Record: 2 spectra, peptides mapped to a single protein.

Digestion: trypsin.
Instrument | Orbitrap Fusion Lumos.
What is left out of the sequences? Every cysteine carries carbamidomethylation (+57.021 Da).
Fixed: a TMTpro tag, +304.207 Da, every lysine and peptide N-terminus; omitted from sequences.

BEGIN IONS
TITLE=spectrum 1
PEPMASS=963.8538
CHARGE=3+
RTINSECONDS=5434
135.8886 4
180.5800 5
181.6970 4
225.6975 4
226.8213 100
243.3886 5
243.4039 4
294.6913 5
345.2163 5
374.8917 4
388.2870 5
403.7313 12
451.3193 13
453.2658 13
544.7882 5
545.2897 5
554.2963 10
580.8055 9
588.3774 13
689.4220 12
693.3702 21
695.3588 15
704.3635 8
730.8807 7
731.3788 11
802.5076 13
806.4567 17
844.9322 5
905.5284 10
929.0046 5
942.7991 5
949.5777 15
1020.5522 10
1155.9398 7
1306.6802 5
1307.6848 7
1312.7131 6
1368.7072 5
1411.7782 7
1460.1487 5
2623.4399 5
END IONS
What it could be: {"SATQ(deam)LVDSAQTAVEYAFLTHK": "95%"}
Annotation: y1 at 451.32 | y2 at 588.38 | y2++ at 294.69 | y3 at 689.42 | y3++ at 345.22 | y4 at 802.51 | y5 at 949.58 | y8 at 1312.71 | y9 at 1411.78 | b4 at 693.37 | b5 at 806.46 | b6 at 905.53 | b7 at 1020.55 | b10 at 1306.68 | b10 iso1 at 1307.68

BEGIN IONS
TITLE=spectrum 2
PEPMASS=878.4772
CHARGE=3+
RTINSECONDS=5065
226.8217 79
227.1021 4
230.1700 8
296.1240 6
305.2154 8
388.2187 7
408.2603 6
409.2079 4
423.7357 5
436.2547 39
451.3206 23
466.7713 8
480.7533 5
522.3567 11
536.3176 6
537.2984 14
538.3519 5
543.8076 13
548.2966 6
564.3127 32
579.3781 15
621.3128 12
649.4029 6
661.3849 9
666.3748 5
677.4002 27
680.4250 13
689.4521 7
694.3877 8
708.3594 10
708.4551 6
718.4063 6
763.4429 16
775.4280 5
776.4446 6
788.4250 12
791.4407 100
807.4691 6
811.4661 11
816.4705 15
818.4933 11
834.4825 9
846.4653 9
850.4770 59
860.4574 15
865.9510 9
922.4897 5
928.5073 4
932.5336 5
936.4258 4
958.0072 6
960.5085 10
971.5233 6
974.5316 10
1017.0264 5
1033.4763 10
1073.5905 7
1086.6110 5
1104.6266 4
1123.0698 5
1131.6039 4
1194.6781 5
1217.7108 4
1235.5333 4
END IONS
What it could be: {"DGALGGANLGTSDLLYMTGAK": "99%"}
Annotation: y1 at 451.32 | y2 at 522.36 | y3 at 579.38 | y4 at 680.43 | y5 at 811.47 | y6 at 974.53 | b3 at 548.30 | b4 at 661.38 | b5 at 718.41 | b6 at 775.43 | b7 at 846.47 | b8 at 960.51 | b9 at 1073.59 | tag ion at 305.22

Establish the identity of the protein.
Porin (Bd0459, Q6MQK7).

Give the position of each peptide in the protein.
SATQLVDSAQTAVEYAFLTHK (75-95), DGALGGANLGTSDLLYMTGAK (136-156).

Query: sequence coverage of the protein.
Of the 347 residues in the protein, the peptides cover 42, or 12%.